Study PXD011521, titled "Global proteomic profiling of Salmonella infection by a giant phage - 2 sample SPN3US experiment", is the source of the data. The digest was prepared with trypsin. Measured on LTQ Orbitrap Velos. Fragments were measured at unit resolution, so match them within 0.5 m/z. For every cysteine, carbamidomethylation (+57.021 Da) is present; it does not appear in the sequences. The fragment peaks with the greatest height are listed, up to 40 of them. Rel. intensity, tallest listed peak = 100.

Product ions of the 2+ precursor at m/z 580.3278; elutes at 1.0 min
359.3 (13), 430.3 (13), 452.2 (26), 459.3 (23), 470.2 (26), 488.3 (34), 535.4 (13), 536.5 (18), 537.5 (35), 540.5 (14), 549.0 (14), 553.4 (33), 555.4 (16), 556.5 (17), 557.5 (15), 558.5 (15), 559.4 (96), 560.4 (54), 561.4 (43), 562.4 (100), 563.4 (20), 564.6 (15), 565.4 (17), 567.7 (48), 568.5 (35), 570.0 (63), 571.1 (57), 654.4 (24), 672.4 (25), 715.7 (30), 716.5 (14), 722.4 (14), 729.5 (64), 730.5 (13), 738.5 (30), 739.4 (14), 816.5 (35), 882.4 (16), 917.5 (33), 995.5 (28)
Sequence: ELTSGLAEVIK
How sure: very strong, 99%
Mods: none
Molecular formula: C51H90N12O18
Calculated mass: 1158.6496 Da
Precursor error: -7.4 ppm
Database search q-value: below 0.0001
Precursor neutral mass: 1158.641 Da
Residues the ladder does not order: E1-L2, G5-L6, V9-K11
Matched peaks:
- y3+, 359.3
- y9++, 459.3
- b5-H2O+, 470.2
- y4+, 488.3
- y5+, 559.4
- b7-H2O+, 654.4
- y6+ or b7+, 672.4
- y7+, 729.5
- y7+ 13C, 730.5
- y8+, 816.5
- b9-H2O+, 882.4
- y9+, 917.5